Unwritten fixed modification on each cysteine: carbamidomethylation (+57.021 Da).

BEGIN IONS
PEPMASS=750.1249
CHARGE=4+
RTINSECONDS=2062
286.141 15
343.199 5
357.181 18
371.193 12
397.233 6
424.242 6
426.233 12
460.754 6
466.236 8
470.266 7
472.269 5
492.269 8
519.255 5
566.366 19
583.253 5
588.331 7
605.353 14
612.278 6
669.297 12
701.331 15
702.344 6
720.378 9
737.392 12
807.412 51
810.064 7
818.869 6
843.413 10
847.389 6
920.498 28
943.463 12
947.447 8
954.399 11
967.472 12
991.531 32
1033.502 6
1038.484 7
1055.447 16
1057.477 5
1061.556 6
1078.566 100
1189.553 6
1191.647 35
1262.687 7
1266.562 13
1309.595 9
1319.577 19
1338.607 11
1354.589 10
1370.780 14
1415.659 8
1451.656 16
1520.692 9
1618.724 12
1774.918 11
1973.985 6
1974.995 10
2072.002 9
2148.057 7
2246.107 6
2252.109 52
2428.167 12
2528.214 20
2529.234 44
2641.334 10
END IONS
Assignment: VADALTN(deam)AVAHVDDMPNALSALSDLHAHK, probability 0.85; else VADALTNAVAHVDDMPNALSALSDLHAHK via the M+1 peak, probability 0.05
Either deamidation, or the instrument picked a heavier isotope.
Modified residues: deamidation on N7
Chemical formula: C128H205N37O44S
Precursor error: +1.4 ppm
Bonds covered: 14 of 28
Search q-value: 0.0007
Protein: Hemoglobin subunit alpha (HBA1, P69905)
Species: Homo sapiens
Measured neutral mass: 2996.470 Da
Residues whose order the peaks leave open: V1-D3, T6-H11, V12-M15, P16-N17, H26-K29
What each peak is (top candidate):
  286.141 b3+
  343.199 ALSA internal
  357.181 b4+
  371.193 ADAL internal
  460.754 y8++
  470.266 b5+
  492.269 y4+
  588.331 y5-NH3+
  605.353 y5+
  720.378 y6+
  737.392 y14++
  807.412 y7+
  843.413 y24+++
  920.498 y8+
  967.472 y18++
  991.531 y9+
  1061.556 y10-NH3+
  1078.566 y10+
  1191.647 y11+
  1262.687 y12+
  2528.214 y24+
  2529.234 y24+ iso1
  2641.334 y25+

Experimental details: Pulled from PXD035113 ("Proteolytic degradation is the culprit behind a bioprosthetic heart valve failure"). Derived from Homo sapiens. Digestion protease: trypsin. The spectra were recorded on maXis.